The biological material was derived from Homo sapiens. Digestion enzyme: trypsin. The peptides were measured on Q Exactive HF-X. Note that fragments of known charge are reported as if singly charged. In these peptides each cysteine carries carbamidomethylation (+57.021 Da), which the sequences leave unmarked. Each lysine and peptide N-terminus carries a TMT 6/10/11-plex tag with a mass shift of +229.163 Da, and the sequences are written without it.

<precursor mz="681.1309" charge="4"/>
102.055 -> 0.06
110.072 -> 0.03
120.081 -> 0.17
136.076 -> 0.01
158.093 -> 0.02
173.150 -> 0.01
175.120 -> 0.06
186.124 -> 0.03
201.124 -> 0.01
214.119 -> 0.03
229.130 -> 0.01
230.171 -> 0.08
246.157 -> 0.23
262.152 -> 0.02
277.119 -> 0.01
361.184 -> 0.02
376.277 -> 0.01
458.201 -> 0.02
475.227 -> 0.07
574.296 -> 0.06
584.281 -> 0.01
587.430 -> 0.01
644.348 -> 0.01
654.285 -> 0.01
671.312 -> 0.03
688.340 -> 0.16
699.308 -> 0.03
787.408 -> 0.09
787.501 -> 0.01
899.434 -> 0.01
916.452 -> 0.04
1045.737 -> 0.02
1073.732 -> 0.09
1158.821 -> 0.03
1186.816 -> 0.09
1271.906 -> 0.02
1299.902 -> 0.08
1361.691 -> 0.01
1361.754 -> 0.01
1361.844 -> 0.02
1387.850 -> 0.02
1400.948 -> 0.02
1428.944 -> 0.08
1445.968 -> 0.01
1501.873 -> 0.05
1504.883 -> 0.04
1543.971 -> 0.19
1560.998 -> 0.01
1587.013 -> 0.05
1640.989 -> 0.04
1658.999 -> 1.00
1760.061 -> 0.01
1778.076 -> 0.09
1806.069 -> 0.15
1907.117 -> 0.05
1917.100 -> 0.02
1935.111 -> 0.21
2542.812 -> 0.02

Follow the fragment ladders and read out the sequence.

With m/z 681.1309 and charge 4+, the precursor has a neutral mass of 2720.494 Da.

y ions in order from the C-terminus, measured from water plus a proton (19.018):
y1 175.120: +156.102 = R
y2 246.157: +71.037 = A
y3 361.184: +115.027 = D
y4 475.227: +114.043 = N
y5 574.296: +99.069 = V
y6 688.340: +114.044 = N
y7 787.408: +99.068 = V
y8 916.452: +129.044 = E
Last y -> MH+ (whole peptide): 1805.05 = an unresolved gap

b ions in order from the N-terminus, measured from a proton (1.007):
b1 587.430: +586.423 = K(+229.16) with the terminal +229.16
b3 1073.732: +486.302 = a gap that may be E + K(+229.16) (this step gives no order)
b4 1186.816: +113.084 = L/I
b5 1299.902: +113.086 = L/I
b6 1428.944: +129.042 = E
b7 1543.971: +115.027 = D
b8 1658.999: +115.028 = D
b9 1806.069: +147.070 = F
b10 1935.111: +129.042 = E

Partial sequence: K<gap 486.302>LLEDDFEVNVNDAR. L = Leu or Ile.

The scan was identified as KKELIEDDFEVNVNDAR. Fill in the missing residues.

486.302 = K[TMT6plex]E (calculated 486.300)
Whole peptide: calculated 2720.495 Da, measured 2720.494.

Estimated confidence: almost certain
Fragment matches: 102.055 -> immonium E, 120.081 -> immonium F, 158.093 -> y1-NH3, 175.120 -> y1, 186.124 -> int. VN-CO, 214.119 -> int. VN, 229.130 -> y2-NH3, 230.171 -> cleaved tag, 246.157 -> y2, 277.119 -> int. FE, 361.184 -> y3, 458.201 -> y4-NH3, 475.227 -> y4, 574.296 -> y5, 587.430 -> b1, 671.312 -> y6-NH3, 688.340 -> y6, 787.408 -> y7, 916.452 -> y8, 1045.737 -> a3, 1073.732 -> b3, 1158.821 -> a4, 1186.816 -> b4, 1271.906 -> a5, 1299.902 -> b5, 1400.948 -> a6, 1428.944 -> b6, 1543.971 -> b7, 1640.989 -> b8-H2O, 1658.999 -> b8, 1778.076 -> a9, 1806.069 -> b9, 1907.117 -> a10, 1917.100 -> b10-H2O, 1935.111 -> b10